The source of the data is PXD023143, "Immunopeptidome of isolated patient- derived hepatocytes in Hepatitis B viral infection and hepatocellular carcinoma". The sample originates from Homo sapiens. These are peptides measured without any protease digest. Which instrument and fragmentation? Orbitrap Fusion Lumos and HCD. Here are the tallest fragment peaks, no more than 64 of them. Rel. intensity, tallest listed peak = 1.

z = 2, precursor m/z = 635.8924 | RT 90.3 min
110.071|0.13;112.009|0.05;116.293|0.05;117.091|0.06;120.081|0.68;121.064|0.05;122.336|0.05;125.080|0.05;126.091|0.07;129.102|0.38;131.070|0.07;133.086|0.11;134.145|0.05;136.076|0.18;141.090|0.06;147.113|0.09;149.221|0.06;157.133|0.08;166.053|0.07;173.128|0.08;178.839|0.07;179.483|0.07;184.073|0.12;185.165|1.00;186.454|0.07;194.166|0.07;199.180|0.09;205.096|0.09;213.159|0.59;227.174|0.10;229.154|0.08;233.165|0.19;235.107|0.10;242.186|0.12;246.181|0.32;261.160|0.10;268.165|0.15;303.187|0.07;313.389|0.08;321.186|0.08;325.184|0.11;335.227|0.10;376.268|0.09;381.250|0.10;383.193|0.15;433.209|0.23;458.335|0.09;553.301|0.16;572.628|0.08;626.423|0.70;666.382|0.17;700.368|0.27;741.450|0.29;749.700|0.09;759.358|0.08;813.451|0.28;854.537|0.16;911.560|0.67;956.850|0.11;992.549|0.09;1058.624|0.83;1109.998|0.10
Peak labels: 120.081 -> imm(F) | 185.165 -> a2 | 205.096 -> FG internal | 213.159 -> b2 | 229.154 -> y2-NH3 | 233.165 -> LF-CO internal | 242.186 -> IK internal | 246.181 -> y2 | 261.160 -> LF internal | 268.165 -> PAV internal | 381.250 -> PAVI internal | 383.193 -> GLDP internal | 433.209 -> FGLD internal | 458.335 -> y4 | 626.423 -> y6 | 741.450 -> y7 | 813.451 -> b8 | 854.537 -> y8 | 911.560 -> y9 | 1058.624 -> y10
Ranking:
- VLFGLDPAVIKV [high]
Elemental formula: C62H103N13O15
Theoretical neutral mass: 1269.7697 Da
Precursor error: +0.5 ppm
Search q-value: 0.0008
Measured neutral mass: 1269.770 Da
Residues the ladder does not order: V1-L2, P7-A8, V9-I10, K11-V12